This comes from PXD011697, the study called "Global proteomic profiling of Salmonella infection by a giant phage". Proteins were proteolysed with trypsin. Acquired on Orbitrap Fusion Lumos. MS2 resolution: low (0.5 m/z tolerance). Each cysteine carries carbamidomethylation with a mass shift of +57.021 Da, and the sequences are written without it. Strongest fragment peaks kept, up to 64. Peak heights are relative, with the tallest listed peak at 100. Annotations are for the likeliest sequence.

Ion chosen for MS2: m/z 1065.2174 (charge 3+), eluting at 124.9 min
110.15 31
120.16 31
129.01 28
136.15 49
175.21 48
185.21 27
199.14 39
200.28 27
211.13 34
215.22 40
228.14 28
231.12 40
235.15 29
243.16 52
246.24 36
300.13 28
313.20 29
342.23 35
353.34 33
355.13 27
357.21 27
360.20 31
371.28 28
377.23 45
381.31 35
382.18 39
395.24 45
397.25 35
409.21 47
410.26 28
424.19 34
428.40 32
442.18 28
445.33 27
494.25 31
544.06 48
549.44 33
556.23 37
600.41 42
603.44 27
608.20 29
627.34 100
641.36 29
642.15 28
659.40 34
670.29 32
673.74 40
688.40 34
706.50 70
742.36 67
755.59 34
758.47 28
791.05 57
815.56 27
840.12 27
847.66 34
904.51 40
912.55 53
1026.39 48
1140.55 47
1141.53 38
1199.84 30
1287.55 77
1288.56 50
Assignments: y1 +R 175.21 | y2 +A 246.24 | y3 +Y 409.21 | y4 +F 556.23 | y5 +A 627.34 | y6 +D 742.36 | y7²⁺ +I 428.40 | y8 +G 912.55 | y9 +N 1026.39 | y10 +N 1140.55 | y11 +F 1287.55 | b3 +EKH 395.24 | b6 +PTI 706.50 | b10²⁺ 544.06 | b11 +L 1199.84 | b11²⁺ 600.41 | b13²⁺ +M(+15.99)Y 755.59 | b14²⁺ +A 791.05 | b16²⁺ +NL 904.51 | b16³⁺ 603.44 | y2-H2O 228.14 | H immonium 110.15 | F immonium 120.16 | Y immonium 136.15 | y10 isotope 1141.53 | y11 isotope 1288.56
Sequence: EKHPTIPIGLLM(+15.99)YANLVFNNGIDAFYAR - confident
Modifications: oxidation on M12
Elemental formula: C148H225N37O40S
Precursor mass error: -4.0 ppm
Share of listed intensity explained: 50%
Bond coverage: 18 of 27
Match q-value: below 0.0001
Observed mass: 3192.630 Da